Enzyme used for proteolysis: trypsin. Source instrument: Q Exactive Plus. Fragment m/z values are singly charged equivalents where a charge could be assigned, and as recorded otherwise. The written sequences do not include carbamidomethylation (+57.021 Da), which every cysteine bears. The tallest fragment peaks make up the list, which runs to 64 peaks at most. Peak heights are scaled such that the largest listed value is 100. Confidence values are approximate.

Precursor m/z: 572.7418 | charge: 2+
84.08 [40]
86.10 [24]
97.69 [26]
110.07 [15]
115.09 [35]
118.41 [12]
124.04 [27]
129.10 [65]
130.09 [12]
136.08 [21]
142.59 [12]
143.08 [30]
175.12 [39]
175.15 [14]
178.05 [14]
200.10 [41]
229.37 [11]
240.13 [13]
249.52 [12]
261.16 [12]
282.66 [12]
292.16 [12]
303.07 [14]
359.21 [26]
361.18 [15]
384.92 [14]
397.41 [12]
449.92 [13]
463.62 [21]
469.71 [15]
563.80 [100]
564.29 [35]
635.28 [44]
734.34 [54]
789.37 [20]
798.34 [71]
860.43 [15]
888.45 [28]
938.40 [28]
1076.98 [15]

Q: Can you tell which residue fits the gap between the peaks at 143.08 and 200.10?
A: The gap comes to 57.02. The residue that fits is glycine (G), residue mass 57.02.

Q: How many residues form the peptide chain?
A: It has 10 residues.

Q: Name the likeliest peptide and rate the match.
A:
#1 AAGM(+15.99)YEM(+15.99)SPR (99%)

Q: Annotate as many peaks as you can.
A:
mz,ion
115.09,a2
136.08,Y immonium
143.08,b2
175.12,y1
200.10,b3
359.21,y3
635.28,y5
798.34,y6
938.40,y8-CH4SO

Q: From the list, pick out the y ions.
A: y1, y3, y5 and y6.

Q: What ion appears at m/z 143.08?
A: mz=143.08; ion=b2; description=the first 2 residues (AA), charge 1+